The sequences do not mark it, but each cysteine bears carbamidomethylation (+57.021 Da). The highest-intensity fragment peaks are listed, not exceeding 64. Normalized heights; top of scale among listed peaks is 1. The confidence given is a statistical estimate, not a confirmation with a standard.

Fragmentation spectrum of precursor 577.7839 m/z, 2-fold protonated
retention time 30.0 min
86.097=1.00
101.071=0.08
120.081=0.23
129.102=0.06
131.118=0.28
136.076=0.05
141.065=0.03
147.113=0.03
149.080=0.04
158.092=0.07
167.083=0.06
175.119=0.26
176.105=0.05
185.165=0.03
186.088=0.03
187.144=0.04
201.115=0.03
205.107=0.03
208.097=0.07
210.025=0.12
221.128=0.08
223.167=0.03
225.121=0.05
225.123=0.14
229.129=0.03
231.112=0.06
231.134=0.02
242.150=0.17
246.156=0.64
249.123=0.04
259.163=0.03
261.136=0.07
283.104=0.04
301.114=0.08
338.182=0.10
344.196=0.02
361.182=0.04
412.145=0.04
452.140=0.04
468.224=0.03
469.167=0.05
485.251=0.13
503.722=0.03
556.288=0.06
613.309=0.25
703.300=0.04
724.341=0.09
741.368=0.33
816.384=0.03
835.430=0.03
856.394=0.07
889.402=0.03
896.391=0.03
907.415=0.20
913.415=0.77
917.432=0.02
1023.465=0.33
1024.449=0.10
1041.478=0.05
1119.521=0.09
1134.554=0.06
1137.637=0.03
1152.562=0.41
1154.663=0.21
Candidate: IQGDQGAFYR, probability 99%
Modified residues: none
Calculated monoisotopic mass: 1153.5516 Da
Precursor error: +1.4 ppm
Bond coverage: 9 of 9
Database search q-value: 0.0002
Neutral mass: 1153.553 Da
Residues whose order the peaks leave open: none
Annotation:
y1 +R	175.119
y2 +Y	338.182
y3 +F	485.251
y4 +A	556.288
y5 +G	613.309
y6 +Q	741.368
y7 +D	856.394
y8 +G	913.415
y9 +Q	1041.478
b2 +IQ	242.150
y1-NH3	158.092
y3-NH3	468.224
y6-NH3	724.341
y8-NH3	896.391
y9-H2O	1023.465
y9-NH3	1024.449
b2-NH3	225.123
internal-QG	186.088
internal-QGD	301.114
immonium L/I	86.097
immonium Q	101.071
immonium F	120.081
immonium Y	136.076

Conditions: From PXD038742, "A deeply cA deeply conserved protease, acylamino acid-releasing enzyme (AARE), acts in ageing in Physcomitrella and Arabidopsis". Digestion was done with trypsin. Mass spectrometer: Q Exactive.